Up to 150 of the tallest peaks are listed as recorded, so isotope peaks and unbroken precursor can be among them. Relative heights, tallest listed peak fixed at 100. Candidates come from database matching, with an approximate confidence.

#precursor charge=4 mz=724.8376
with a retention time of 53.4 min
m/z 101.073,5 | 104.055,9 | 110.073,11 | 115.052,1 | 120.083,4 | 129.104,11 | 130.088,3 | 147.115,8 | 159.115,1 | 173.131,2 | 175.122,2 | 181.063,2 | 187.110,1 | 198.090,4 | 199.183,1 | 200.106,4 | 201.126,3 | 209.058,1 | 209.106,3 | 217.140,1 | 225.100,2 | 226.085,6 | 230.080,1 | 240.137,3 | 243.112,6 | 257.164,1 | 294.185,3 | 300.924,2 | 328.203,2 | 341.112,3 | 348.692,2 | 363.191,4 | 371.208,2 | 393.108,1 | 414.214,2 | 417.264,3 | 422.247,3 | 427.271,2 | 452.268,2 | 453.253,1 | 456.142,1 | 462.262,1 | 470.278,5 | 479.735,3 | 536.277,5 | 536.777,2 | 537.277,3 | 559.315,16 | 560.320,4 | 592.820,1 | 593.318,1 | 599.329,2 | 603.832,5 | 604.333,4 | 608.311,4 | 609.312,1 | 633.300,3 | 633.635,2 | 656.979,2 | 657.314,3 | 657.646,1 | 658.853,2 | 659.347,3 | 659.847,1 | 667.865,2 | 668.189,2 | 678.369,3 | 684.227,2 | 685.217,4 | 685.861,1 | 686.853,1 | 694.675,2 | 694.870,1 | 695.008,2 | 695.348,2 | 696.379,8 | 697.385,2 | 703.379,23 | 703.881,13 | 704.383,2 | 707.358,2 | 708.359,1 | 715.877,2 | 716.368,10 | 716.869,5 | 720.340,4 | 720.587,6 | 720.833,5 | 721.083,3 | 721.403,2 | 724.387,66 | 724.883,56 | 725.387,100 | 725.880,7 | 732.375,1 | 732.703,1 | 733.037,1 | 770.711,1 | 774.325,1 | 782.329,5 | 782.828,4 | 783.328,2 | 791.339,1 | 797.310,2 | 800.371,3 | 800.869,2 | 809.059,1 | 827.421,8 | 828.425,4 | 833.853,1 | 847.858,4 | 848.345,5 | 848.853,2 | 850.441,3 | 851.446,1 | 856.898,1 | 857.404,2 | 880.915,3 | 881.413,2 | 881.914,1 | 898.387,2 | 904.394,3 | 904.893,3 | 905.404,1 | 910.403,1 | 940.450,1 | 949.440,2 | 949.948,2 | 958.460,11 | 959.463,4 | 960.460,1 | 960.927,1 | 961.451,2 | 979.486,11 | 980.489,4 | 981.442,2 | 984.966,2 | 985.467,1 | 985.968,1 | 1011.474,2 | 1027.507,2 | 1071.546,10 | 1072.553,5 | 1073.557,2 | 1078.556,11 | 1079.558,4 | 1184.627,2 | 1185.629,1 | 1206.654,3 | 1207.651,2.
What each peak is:
y1 +K: 147.115
y3 +SE: 363.191
y4 +V: 462.262
y5 +P: 559.315
y6 +H: 696.379
y6^2: 348.692
y7 +M: 827.421
y7^2: 414.214
y8 +M: 958.460
y8^2: 479.735
y9 +L: 1071.546
y9^2: 536.277
y10 +I: 1184.627
y10^2: 592.820
y12^2 +GM: 686.853
y16^2: 880.915
y17^2 +H: 949.440
y17^3: 633.300
y18^2 +A: 984.966
y18^3: 656.979
y19^3 +I: 694.675
y20^3 +L: 732.375
y21^3 +D: 770.711
b2 +QN: 243.112
b15^2: 791.339
y1-18: 129.104
y1-17: 130.088
y6-18: 678.369
y8-18: 940.450
b2-18: 225.100
b2-17: 226.085
b3-17: 341.112
b4-17: 456.142
b6-18: 684.227
b6-17: 685.217
b7-18: 797.310
b8-18: 910.403
b9-18: 981.442
b15-18^2: 782.329
b16-18^2: 847.858
b16-17^2: 848.345
b17-18^2: 904.394
a1: 101.073
precursor-18^4: 720.340
precursor-17^4: 720.587
VS-28 internal: 159.115
VS internal: 187.110
AH internal: 209.106
ND internal: 230.080
imm(M): 104.055
imm(H): 110.073
y9^2 M+1: 536.777
y9^2 M+2: 537.277
y5 M+1: 560.320
y10^2 M+1: 593.318
y17^3 M+1: 633.635
y18^3 M+1: 657.314
y18^3 M+2: 657.646
y19^3 M+1: 695.008
y19^3 M+2: 695.348
y6 M+1: 697.385
precursor-17^4 M+1: 720.833
precursor-17^4 M+2: 721.083
b15-18^2 M+1: 782.828
b15-18^2 M+2: 783.328
y7 M+1: 828.425
b16-17^2 M+1: 848.853
y16^2 M+1: 881.413
y16^2 M+2: 881.914
b17-18^2 M+1: 904.893
y17^2 M+1: 949.948
y8 M+1: 959.463
y8 M+2: 960.460
y18^2 M+1: 985.467
y18^2 M+2: 985.968
y9 M+1: 1072.553
y9 M+2: 1073.557
y10 M+1: 1185.629
Potential peptides:
* QNDDNDLIAHSDADGMILMMHPVSEK (0.99)
Formula: C119H190N34O44S3; Calculated monoisotopic mass: 2895.2837 Da; Precursor error: +13.0 ppm; Matched intensity: 38%

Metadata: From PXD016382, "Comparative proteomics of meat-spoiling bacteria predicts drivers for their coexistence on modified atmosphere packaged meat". Recorded for this sample: material: bacterial cells; medium: meat simulation medium; time: exponential growth phase. Protease for the digest: trypsin. Mass spectrometer Q Exactive HF-X, fragmentation HCD.